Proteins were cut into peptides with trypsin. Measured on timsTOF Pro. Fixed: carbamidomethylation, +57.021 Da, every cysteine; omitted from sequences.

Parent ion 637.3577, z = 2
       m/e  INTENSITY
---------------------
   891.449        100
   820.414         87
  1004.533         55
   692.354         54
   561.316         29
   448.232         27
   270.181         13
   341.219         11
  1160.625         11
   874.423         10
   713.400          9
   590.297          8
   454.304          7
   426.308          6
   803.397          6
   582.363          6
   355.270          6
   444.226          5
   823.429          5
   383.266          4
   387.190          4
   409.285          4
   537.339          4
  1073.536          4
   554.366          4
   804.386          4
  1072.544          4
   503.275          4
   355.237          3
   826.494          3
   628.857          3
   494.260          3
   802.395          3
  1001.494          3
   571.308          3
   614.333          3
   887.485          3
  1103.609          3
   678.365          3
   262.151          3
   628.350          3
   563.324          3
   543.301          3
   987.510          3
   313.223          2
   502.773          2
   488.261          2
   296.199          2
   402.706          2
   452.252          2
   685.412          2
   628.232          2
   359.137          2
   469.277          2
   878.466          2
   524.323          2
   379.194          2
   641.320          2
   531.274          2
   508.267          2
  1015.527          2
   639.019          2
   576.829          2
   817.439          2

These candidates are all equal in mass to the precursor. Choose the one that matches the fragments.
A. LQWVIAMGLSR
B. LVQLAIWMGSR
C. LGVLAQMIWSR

C
Matched b and y ions stand at 2 for A, 6 for B and 16 for C.

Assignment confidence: confident, 99%
Annotated peaks:
mz,ion
891.45,y7
820.41,y6
1004.53,y8
692.35,y5
561.32,y4
448.23,y3
270.18,b3
341.22,int. GVLA
1160.63,y10
874.42,y7-NH3
713.40,b7
454.30,b5
426.31,a5
803.40,y6-NH3
582.36,b6
355.27,a4
444.23,int. LAQM
383.27,b4
554.37,a6
826.49,b8
628.86,parent-H2O^2+ iso1
494.26,y8-NH3^2+
802.40,y6-H2O
1103.61,y9
262.15,y2
628.35,parent-H2O^2+
543.30,y4-H2O
987.51,y8-NH3
502.77,y8^2+
685.41,a7